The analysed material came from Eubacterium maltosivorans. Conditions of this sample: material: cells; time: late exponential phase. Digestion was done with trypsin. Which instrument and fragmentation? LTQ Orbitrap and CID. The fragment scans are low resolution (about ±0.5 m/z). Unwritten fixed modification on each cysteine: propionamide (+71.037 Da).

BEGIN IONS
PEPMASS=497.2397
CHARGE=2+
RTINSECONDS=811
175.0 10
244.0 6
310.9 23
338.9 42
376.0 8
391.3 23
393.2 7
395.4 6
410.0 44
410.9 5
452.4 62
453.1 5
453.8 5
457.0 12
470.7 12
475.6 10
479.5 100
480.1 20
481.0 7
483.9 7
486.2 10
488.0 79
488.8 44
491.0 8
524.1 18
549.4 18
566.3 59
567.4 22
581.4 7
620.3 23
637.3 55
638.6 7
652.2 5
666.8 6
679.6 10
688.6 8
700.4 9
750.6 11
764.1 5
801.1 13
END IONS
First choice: ENIANGGYR (very strong)
Modified residues: none
Calculated mass: 992.4676 Da
Error: -2.7 ppm
Explained intensity: 42%
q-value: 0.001
Protein's organism: Eubacterium maltosivorans
Measured neutral mass: 992.465 Da
Peak assignments: y1 = 175.0, y3 = 395.4, y4 = 452.4, y5 = 566.3, y6 = 637.3, y7 = 750.6, y7^2 = 376.0, b2 = 244.0, y6-NH3 = 620.3, b6-H2O = 581.4, precursor-H2O^2 = 488.0, y5 13C = 567.4